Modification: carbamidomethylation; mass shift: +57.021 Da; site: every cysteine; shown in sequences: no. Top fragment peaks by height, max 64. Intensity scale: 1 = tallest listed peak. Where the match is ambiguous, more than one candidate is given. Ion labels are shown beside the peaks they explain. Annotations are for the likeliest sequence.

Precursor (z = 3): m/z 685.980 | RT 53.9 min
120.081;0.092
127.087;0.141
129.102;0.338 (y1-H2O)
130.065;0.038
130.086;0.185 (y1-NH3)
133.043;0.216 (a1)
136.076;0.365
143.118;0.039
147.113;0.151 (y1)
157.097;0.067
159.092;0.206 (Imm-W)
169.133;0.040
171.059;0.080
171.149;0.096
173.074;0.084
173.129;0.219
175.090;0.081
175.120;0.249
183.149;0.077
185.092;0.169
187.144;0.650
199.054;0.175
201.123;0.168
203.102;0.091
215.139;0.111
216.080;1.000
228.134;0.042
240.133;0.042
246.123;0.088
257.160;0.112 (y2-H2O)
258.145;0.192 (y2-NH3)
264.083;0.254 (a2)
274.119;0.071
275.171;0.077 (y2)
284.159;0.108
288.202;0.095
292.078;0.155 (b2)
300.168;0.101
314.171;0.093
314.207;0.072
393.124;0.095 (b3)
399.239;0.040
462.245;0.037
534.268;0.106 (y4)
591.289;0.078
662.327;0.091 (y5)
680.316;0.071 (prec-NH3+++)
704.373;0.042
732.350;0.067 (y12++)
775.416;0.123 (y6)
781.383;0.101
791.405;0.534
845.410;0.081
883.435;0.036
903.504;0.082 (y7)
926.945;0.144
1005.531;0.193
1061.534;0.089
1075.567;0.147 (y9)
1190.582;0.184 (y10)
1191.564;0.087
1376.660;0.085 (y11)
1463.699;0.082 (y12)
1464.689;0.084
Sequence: CMTTVSWDGDKLQCVQK
Confidence in the match: secure
Modifications: only the fixed ones | Formula: C85H138N24O29S3 | Backbone bonds with an ion: 12 of 16 | From protein: Retinol-binding protein 1 (Rbp1, Q00915) | Taxon: Mus musculus | Order not shown by the fragments: C1-M2, T4-V5, G9-D10, C14-V15

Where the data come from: Derived from Mus musculus. Experimental condition: material: prostate; treatment: untreated; time: 8 weeks. enzyme=trypsin. Tandem mass spectra were obtained on Q Exactive by means of HCD fragmentation.